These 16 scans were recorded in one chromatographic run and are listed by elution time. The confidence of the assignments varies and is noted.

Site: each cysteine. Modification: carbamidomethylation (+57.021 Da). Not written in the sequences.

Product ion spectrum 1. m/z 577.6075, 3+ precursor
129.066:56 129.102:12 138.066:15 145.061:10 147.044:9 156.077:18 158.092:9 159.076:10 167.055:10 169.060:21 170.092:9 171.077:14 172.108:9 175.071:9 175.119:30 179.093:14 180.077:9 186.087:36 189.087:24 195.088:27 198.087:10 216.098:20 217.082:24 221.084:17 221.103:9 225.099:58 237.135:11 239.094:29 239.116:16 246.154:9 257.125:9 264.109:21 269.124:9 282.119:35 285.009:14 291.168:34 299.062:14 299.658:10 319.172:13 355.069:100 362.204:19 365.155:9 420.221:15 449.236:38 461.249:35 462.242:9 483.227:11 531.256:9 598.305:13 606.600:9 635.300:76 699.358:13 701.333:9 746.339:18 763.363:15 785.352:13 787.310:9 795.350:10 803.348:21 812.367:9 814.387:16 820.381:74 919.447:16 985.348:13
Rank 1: AGSSRHSQ(+0.98)VGQGESAGSK
P(correct): 0.90
Elemental formula: C67H111N25O29; Intensity explained: 33%; Source protein: Filaggrin (FLG, P20930)
Annotated peaks: 291.168 y_3; 362.204 y_4; 449.236 y_5; 635.300 y_7; 763.363 y_8; 820.381 y_9; 919.447 y_10; 129.066 b_2; 216.098 b_3; 812.367 b_8; 129.102 y_1-H2O; 746.339 y_8-NH3; 803.348 y_9-NH3; 198.087 b_3-H2O

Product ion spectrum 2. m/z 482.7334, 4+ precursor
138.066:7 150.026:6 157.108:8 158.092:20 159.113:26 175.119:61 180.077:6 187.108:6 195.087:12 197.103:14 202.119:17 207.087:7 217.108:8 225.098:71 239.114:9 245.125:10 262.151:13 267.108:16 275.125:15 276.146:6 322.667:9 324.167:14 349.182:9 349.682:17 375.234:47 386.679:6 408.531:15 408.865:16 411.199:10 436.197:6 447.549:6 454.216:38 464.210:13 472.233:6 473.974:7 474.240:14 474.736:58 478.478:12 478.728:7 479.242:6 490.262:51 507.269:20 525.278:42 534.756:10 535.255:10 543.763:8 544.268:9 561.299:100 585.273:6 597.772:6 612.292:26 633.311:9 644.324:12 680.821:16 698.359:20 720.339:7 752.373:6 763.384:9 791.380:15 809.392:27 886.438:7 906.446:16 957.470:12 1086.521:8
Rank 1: HSVSRHHEASTHADISR with an M+1 precursor
P(correct): 0.90
Elemental formula: C78H123N31O27; Intensity explained: 65%; Source protein: Filaggrin (FLG, P20930)
Annotated peaks: 175.119 y_1; 262.151 y_2; 375.234 y_3; 490.262 y_4; 561.299 y_5; 698.359 y_6; 349.682 y_6 2+; 886.438 y_8; 957.470 y_9; 479.242 y_9 2+; 1086.521 y_10; 543.763 y_10 2+; 612.292 y_11 2+; 408.531 y_11 3+; 680.821 y_12 2+; 454.216 y_12 3+; 225.098 b_2; 324.167 b_3; 411.199 b_4; 157.108 y_1-H2O; 158.092 y_1-NH3; 245.125 y_2-NH3; 544.268 y_5-NH3; 534.756 y_10-H2O 2+; 207.087 b_2-H2O; 197.103 a_2; 159.113 internal-SV-CO; 187.108 internal-SV; 239.114 internal-TH; 267.108 internal-HE; 275.125 internal-HH; 408.865 y_11 3+ 13C; 535.255 y_10-H2O 2+ 13C

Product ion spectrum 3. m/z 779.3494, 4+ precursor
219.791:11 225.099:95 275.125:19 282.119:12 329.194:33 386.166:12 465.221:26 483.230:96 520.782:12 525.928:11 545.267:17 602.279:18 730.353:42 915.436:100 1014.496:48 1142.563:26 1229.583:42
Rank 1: HSGSRHHEASSRADSSGHSQVGQGQSEGPR with an M+2 precursor
P(correct): 0.85
Next best: HSGSRHHEASSRADSSGHSQ(+0.98)VGQGQSEGPR with an M+1 precursor - 0.05
Either deamidation, or the instrument picked a heavier isotope.
Elemental formula: C121H190N50O48; Intensity explained: 70%; Source protein: Filaggrin (FLG, P20930)
Annotated peaks (first sequence): 329.194 y_3; 545.267 y_5; 730.353 y_7; 915.436 y_9; 1014.496 y_10; 1142.563 y_11; 1229.583 y_12; 225.099 b_2; 282.119 b_3; 275.125 internal-HH

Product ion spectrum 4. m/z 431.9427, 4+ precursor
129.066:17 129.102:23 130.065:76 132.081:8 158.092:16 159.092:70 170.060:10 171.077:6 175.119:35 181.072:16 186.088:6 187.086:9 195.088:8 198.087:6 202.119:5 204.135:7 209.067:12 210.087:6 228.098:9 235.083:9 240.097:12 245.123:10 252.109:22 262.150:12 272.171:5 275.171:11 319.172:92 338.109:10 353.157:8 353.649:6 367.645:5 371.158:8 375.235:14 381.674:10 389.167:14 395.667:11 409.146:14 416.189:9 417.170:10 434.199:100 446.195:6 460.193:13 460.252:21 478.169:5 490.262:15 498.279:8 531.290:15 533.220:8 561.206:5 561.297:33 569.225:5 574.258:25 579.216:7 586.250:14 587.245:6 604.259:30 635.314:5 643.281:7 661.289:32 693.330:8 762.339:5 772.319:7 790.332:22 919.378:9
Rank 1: NHHGSAWEQ(+0.98)SRDGSR
P(correct): 0.75
Next best: NHHGSAWEQSRDGSR with an M+1 precursor - 0.10
Either deamidation, or the instrument picked a heavier isotope.
Source protein: Filaggrin (FLG, P20930)
Annotated peaks (first sequence): 175.119 y_1; 262.150 y_2; 319.172 y_3; 434.199 y_4; 252.109 b_2; 389.167 b_3; 195.088 b_3 2+; 446.195 b_4; 533.220 b_5; 604.259 b_6; 790.332 b_7; 395.667 b_7 2+; 919.378 b_8; 460.193 b_8 2+; 158.092 y_1-NH3; 245.123 y_2-NH3; 416.189 y_4-H2O; 417.170 y_4-NH3; 235.083 b_2-NH3; 371.158 b_3-H2O; 586.250 b_6-H2O; 772.319 b_7-H2O; 762.339 a_7; 353.157 internal-HGSA; 159.092 W immonium

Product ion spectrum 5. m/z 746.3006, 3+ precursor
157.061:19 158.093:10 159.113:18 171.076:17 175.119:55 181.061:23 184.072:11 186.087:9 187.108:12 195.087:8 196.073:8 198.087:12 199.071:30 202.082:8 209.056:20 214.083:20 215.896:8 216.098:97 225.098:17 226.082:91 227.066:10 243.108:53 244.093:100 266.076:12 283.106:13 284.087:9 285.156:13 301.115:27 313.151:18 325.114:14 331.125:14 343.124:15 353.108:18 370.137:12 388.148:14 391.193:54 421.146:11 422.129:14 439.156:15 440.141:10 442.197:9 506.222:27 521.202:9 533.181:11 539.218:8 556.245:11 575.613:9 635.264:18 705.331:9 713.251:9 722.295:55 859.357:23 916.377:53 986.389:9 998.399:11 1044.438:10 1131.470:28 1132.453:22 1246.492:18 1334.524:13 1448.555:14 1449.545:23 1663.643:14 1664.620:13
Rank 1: N(+0.98)QGSSVSQDSDSQGHSEDSER
P(correct): 0.75
Next best: NQ(+0.98)GSSVSQDSDSQGHSEDSER - 0.15
The site of the modification is ambiguous.
Source protein: Filaggrin (FLG, P20930)
Annotated peaks (first sequence): 175.119 y_1; 391.193 y_3; 506.222 y_4; 635.264 y_5; 722.295 y_6; 859.357 y_7; 916.377 y_8; 1044.438 y_9; 1131.470 y_10; 1246.492 y_11; 1448.555 y_13; 1663.643 y_15; 244.093 b_2; 301.115 b_3; 388.148 b_4; 158.093 y_1-NH3; 226.082 b_2-H2O; 227.066 b_2-NH3; 283.106 b_3-H2O; 284.087 b_3-NH3; 370.137 b_4-H2O; 216.098 a_2; 159.113 internal-SV-CO; 186.087 internal-QG; 187.108 internal-SV; 195.087 internal-GH; 225.098 internal-HS; 331.125 internal-SQD

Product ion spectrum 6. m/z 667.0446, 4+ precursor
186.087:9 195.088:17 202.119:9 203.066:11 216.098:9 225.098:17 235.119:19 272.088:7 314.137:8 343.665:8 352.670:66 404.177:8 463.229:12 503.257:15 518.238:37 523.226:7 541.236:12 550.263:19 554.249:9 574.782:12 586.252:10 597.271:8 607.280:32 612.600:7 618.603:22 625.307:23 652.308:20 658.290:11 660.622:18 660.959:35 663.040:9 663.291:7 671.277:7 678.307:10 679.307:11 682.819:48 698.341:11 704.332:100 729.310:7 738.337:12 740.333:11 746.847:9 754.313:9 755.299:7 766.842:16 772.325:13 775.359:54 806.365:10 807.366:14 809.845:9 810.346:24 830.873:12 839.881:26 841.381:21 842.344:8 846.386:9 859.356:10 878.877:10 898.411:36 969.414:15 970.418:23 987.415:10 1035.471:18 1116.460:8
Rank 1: DSSR(+0.98)HSTSQEGQDTIHGHPGSSSGGR
P(correct): 0.90
Elemental formula: C103H161N39O45; Intensity explained: 65%; Source protein: Filaggrin (FLG, P20930)
Annotated peaks: 463.229 y_5; 550.263 y_6; 607.280 y_7; 704.332 y_8; 352.670 y_8 2+; 898.411 y_10; 1035.471 y_11; 518.238 y_11 2+; 574.782 y_12 2+; 625.307 y_13 2+; 682.819 y_14 2+; 746.847 y_15 2+; 775.359 y_16 2+; 839.881 y_17 2+; 740.333 y_22 3+; 203.066 b_2; 671.277 b_6; 772.325 b_7; 859.356 b_8; 987.415 b_9; 1116.460 b_10; 343.665 y_8-H2O 2+; 738.337 y_15-NH3 2+; 766.842 y_16-NH3 2+; 830.873 y_17-H2O 2+; 272.088 b_3-H2O; 754.313 b_7-H2O; 755.299 b_7-NH3; 186.087 internal-GQ; 195.088 internal-HG; 216.098 internal-SQ; 225.098 internal-HS; 235.119 internal-HP; 404.177 internal-STSQ

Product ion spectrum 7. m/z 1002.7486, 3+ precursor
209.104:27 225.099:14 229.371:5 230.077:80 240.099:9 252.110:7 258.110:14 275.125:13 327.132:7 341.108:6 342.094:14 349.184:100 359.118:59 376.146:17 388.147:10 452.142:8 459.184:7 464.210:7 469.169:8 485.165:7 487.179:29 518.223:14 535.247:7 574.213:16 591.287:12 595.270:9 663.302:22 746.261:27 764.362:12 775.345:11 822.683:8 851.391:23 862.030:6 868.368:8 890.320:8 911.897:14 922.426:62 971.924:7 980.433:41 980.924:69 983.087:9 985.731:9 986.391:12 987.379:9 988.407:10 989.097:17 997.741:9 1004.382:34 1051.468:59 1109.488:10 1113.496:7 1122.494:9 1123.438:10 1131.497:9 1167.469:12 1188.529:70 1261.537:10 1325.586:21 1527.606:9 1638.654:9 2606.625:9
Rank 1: NDEQSGDGSRHSWSHHHEASTQADSSR with an M+1 precursor
P(correct): 0.90
Elemental formula: C118H173N45O49; Intensity explained: 67%; Source protein: Filaggrin (FLG, P20930)
Annotated peaks: 349.184 y_3; 464.210 y_4; 535.247 y_5; 663.302 y_6; 764.362 y_7; 851.391 y_8; 922.426 y_9; 1051.468 y_10; 1188.529 y_11; 1325.586 y_12; 775.345 y_14 2+; 868.368 y_15 2+; 911.897 y_16 2+; 980.433 y_17 2+; 230.077 b_2; 359.118 b_3; 487.179 b_4; 574.213 b_5; 746.261 b_7; 890.320 b_9; 518.223 y_5-NH3; 971.924 y_17-NH3 2+; 341.108 b_3-H2O; 342.094 b_3-NH3; 469.169 b_4-H2O; 459.184 a_4; 225.099 internal-HS; 240.099 internal-EQ-H2O; 258.110 internal-EQ; 275.125 internal-HH; 388.147 internal-QSGD

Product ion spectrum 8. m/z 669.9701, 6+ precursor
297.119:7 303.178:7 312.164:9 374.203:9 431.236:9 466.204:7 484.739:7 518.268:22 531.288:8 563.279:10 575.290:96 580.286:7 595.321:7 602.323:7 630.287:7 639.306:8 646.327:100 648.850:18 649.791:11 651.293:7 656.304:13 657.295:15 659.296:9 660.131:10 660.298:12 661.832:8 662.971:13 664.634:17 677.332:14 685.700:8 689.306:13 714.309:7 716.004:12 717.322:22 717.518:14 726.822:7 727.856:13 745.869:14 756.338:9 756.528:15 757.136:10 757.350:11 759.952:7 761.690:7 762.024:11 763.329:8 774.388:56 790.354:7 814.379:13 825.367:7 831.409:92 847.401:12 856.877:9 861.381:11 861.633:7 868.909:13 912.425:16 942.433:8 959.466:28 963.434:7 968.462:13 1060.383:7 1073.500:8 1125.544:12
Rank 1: TTGRRGSGHSESSDSEVHSWGSHTHSGHIQGQAGSQQR with an M+2 precursor
P(correct): 0.90
Elemental formula: C160H246N62O61; Intensity explained: 51%; Source protein: Filaggrin-2 (FLG2, Q5D862)
Annotated peaks: 303.178 y_2; 431.236 y_3; 518.268 y_4; 575.290 y_5; 646.327 y_6; 774.388 y_7; 831.409 y_8; 959.466 y_9; 677.332 y_13 2+; 745.869 y_14 2+; 1073.500 y_20 2+; 716.004 y_20 3+; 761.690 y_21 3+; 814.379 y_8-NH3; 942.433 y_9-NH3; 856.877 b_17-H2O 2+; 762.024 y_21 3+ 13C

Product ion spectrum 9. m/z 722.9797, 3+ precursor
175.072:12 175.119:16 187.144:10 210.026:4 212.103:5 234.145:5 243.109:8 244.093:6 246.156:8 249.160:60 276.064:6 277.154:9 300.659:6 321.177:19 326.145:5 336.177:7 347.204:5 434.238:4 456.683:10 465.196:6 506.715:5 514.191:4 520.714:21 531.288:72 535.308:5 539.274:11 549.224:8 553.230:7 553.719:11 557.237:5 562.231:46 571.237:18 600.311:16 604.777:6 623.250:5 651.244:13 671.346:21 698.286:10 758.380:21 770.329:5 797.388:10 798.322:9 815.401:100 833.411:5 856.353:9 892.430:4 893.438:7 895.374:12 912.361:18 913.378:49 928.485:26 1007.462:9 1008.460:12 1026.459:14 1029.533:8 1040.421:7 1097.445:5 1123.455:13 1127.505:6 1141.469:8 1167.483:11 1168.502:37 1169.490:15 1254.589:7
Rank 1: SSSDHHFNQTIGSAS(+79.97)PSTAR
P(correct): 0.99
Elemental formula: C85H132N29O36P; Intensity explained: 67%; Source protein: Desmoglein-1 (DSG1, Q02413)
Annotated peaks: 175.119 y_1; 246.156 y_2; 347.204 y_3; 434.238 y_4; 531.288 y_5; 698.286 y_6; 856.353 y_8; 913.378 y_9; 1026.459 y_10; 1127.505 y_11; 175.072 b_2; 514.191 b_5; 651.244 b_6; 798.322 b_7; 912.361 b_8; 456.683 b_8 2+; 1040.421 b_9; 520.714 b_9 2+; 1141.469 b_10; 571.237 b_10 2+; 600.311 y_6-H3PO4; 300.659 y_6-H3PO4 2+; 671.346 y_7-H3PO4; 336.177 y_7-H3PO4 2+; 758.380 y_8-H3PO4; 815.401 y_9-H3PO4; 895.374 y_9-H2O; 928.485 y_10-H3PO4; 1008.460 y_10-H2O; 1029.533 y_11-H3PO4; 244.093 b_3-H2O; 1123.455 b_10-H2O; 562.231 b_10-H2O 2+; 623.250 a_6; 243.109 internal-NQ

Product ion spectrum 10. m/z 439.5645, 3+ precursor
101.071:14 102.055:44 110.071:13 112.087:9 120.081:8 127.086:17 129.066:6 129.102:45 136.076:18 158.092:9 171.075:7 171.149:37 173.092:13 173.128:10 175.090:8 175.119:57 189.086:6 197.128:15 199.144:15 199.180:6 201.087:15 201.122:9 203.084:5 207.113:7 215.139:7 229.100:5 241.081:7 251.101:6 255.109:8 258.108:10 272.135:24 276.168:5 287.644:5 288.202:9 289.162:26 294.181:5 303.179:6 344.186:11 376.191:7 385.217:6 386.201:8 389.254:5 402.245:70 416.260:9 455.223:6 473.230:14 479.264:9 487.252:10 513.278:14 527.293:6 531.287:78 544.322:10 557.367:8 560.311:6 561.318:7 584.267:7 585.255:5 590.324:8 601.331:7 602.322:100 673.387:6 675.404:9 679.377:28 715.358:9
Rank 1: N(+0.98)TKQEIAEINR
P(correct): 0.95
Elemental formula: C54H93N17O21; Intensity explained: 57%
Annotated peaks: 175.119 y_1; 289.162 y_2; 402.245 y_3; 531.287 y_4; 602.322 y_5; 601.331 y_10 2+; 173.092 b_3 2+; 473.230 b_4; 715.358 b_6; 158.092 y_1-NH3; 272.135 y_2-NH3; 385.217 y_3-NH3; 513.278 y_4-H2O; 455.223 b_4-H2O; 584.267 b_5-H2O; 585.255 b_5-NH3; 189.086 a_2; 201.087 internal-AE; 258.108 internal-QE; 386.201 internal-KQE; 487.252 internal-TKQE; 101.071 Q immonium; 102.055 E immonium; 112.087 R-NH3 immonium

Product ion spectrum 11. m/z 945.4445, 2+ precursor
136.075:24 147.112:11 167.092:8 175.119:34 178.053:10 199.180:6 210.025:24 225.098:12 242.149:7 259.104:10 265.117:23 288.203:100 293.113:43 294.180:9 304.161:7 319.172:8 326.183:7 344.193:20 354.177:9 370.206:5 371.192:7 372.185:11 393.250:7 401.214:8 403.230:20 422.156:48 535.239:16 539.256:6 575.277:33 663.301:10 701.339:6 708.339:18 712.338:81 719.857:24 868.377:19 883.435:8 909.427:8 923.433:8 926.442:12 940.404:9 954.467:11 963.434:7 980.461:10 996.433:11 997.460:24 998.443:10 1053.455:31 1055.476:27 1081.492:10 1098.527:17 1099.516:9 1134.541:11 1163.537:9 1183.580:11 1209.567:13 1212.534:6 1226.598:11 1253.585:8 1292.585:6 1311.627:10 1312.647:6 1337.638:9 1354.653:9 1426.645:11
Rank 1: YEELQQ(+0.98)TAGRHGDDLR with an M+1 precursor
P(correct): 0.90
Elemental formula: C78H121N25O30; Intensity explained: 47%; Source protein: Keratin, type II cytoskeletal 5 (KRT5, P13647)
Annotated peaks: 175.119 y_1; 288.203 y_2; 403.230 y_3; 575.277 y_5; 712.338 y_6; 1226.598 y_11; 1354.653 y_12; 293.113 b_2; 422.156 b_3; 535.239 b_4; 663.301 b_5; 1209.567 y_11-NH3; 265.117 a_2; 242.149 internal-LQ; 371.192 internal-ELQ; 136.075 Y immonium

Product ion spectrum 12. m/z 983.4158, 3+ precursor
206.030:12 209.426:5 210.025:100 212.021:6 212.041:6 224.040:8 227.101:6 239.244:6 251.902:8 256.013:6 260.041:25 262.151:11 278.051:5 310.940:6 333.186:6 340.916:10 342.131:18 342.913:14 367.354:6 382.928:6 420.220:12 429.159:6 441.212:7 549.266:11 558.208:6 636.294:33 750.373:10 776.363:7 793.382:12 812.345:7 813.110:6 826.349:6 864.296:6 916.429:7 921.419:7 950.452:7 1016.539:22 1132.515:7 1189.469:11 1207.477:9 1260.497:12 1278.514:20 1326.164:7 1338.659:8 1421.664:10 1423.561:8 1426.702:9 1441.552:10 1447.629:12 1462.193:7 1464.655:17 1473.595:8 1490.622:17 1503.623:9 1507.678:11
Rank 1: QGSSVSQDSDSEAYPEDSERRSESASR with an M+2 precursor
P(correct): 0.90
Elemental formula: C114H180N38O54; Intensity explained: 28%; Source protein: Filaggrin (FLG, P20930)
Annotated peaks: 262.151 y_2; 333.186 y_3; 420.220 y_4; 549.266 y_5; 636.294 y_6; 1207.477 b_12; 1278.514 b_13; 1441.552 b_14; 441.212 b_5-H2O; 1189.469 b_12-H2O; 1260.497 b_13-H2O; 1423.561 b_14-H2O; 342.131 internal-PED; 429.159 internal-PEDS; 558.208 internal-PEDSE

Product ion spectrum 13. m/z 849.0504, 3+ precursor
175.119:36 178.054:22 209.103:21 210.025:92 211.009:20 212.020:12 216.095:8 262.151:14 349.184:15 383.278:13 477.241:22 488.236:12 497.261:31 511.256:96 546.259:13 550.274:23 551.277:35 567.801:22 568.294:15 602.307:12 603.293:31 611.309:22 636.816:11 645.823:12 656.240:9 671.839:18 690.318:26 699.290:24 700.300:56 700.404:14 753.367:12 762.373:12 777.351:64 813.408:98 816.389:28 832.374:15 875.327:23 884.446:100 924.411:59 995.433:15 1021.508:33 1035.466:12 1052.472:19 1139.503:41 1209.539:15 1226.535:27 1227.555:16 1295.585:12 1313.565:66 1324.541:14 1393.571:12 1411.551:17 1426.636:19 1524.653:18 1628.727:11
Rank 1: RLLEGEDAHLSSSQFSSGS(+79.97)QSSR
P(correct): 0.95
Elemental formula: C100H162N33O43P; Intensity explained: 63%; Source protein: Keratin, type I cytoskeletal 14 (KRT14, P02533)
Annotated peaks: 175.119 y_1; 262.151 y_2; 349.184 y_3; 477.241 y_4; 875.327 y_8; 1411.551 y_13; 383.278 b_3; 813.408 b_7; 884.446 b_8; 1021.508 b_9; 511.256 b_9 2+; 567.801 b_10 2+; 611.309 b_11 2+; 762.373 b_14 2+; 546.259 y_5-H3PO4; 603.293 y_6-H3PO4; 690.318 y_7-H3PO4; 777.351 y_8-H3PO4; 924.411 y_9-H3PO4; 1052.472 y_10-H3PO4; 1139.503 y_11-H3PO4; 1226.535 y_12-H3PO4; 1313.565 y_13-H3PO4; 602.307 b_11-H2O 2+; 645.823 b_12-H2O 2+; 753.367 b_14-H2O 2+; 816.389 precursor-H3PO4 3+; 209.103 internal-AH

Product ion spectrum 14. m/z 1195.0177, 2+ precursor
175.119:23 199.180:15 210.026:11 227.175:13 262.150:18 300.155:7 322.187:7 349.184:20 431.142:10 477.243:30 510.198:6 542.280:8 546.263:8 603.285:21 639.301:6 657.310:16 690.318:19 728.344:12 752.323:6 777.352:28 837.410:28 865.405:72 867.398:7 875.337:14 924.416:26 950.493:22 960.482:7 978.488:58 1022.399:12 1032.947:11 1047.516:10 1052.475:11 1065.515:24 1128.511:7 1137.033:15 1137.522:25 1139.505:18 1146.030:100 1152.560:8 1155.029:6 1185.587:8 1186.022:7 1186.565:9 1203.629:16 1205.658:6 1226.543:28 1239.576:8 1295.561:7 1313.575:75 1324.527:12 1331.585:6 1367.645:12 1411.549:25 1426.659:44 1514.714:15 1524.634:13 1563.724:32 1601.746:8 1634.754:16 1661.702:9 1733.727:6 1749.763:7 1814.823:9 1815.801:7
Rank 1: LLEGEDAHLSSSQFSSGS(+79.97)QSSR
P(correct): 0.98
Elemental formula: C94H150N29O42P; Intensity explained: 87%; Source protein: Keratin, type I cytoskeletal 14 (KRT14, P02533)
Annotated peaks: 175.119 y_1; 262.150 y_2; 349.184 y_3; 477.243 y_4; 875.337 y_8; 1022.399 y_9; 1324.527 y_12; 1411.549 y_13; 1524.634 y_14; 1661.702 y_15; 227.175 b_2; 542.280 b_5; 657.310 b_6; 728.344 b_7; 865.405 b_8; 978.488 b_9; 1065.515 b_10; 1152.560 b_11; 1239.576 b_12; 1367.645 b_13; 1514.714 b_14; 1601.746 b_15; 546.263 y_5-H3PO4; 603.285 y_6-H3PO4; 690.318 y_7-H3PO4; 777.352 y_8-H3PO4; 924.416 y_9-H3PO4; 1052.475 y_10-H3PO4; 1139.505 y_11-H3PO4; 1226.543 y_12-H3PO4; 1313.575 y_13-H3PO4; 1426.659 y_14-H3PO4; 1563.724 y_15-H3PO4; 1634.754 y_16-H3PO4; 1749.763 y_17-H3PO4; 1032.947 y_20-H3PO4 2+; 639.301 b_6-H2O; 960.482 b_9-H2O; 1047.516 b_10-H2O; 1814.823 b_18-H3PO4; 199.180 a_2; 837.410 a_8; 950.493 a_9; 1146.030 precursor-H3PO4 2+; 1186.022 precursor-H2O 2+; 300.155 internal-LEG; 322.187 internal-AHL; 431.142 internal-EGED

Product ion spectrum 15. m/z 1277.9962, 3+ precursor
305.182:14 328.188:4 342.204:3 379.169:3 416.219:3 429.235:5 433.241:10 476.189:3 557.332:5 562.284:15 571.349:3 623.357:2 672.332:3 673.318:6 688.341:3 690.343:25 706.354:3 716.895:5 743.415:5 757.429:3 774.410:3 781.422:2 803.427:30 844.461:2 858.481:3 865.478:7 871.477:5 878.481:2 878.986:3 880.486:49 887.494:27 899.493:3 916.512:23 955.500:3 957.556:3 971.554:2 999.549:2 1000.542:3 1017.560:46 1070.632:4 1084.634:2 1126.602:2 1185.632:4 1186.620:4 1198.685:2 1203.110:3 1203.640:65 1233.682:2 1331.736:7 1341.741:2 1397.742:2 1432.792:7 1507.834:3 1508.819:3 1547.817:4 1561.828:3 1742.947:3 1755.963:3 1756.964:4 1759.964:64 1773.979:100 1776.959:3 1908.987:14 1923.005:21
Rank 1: no peptide assigned

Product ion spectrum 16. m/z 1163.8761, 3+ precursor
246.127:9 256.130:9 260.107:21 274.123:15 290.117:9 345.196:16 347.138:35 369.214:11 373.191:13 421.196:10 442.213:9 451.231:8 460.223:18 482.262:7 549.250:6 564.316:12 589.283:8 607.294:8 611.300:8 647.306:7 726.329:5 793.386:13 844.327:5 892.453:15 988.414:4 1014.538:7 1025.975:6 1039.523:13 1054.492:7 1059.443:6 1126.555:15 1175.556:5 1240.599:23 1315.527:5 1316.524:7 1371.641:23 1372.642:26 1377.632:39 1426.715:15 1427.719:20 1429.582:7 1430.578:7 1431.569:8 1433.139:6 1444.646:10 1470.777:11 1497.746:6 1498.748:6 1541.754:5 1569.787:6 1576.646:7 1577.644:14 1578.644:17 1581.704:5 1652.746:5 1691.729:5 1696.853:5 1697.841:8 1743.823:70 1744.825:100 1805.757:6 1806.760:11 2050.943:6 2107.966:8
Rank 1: SVCLFQPGSYLEGPPGFAHGGSLAAMMDETFSK with an M+1 precursor
P(correct): 0.90
Elemental formula: C155H230N38O48S3; Intensity explained: 30%; Source protein: Acyl-coenzyme A thioesterase THEM5 (THEM5, Q8N1Q8)
Annotated peaks: 482.262 y_4; 611.300 y_5; 726.329 y_6; 988.414 y_8; 1059.443 y_9; 1444.646 y_14; 1581.704 y_15; 1652.746 y_16; 2050.943 y_20; 1025.975 y_20 2+; 2107.966 y_21; 1054.492 y_21 2+; 1175.556 y_23 2+; 1377.632 y_27 2+; 347.138 b_3; 460.223 b_4; 607.294 b_5; 1433.139 y_28-NH3 2+; 442.213 b_4-H2O; 589.283 b_5-H2O; 274.123 internal-AAM; 373.191 internal-VCL; 549.250 internal-CLFQ; 647.306 internal-PGSYLE

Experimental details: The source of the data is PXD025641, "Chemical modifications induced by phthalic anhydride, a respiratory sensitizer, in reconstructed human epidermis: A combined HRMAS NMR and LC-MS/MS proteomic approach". Sample from Homo sapiens. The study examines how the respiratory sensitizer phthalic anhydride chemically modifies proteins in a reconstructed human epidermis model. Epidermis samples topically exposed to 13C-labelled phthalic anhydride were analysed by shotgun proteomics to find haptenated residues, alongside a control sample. Sample conditions: material: reconstructed human epidermis; treatment: phthalic anhydride (13C). Enzyme: trypsin. Measured on Q Exactive HF.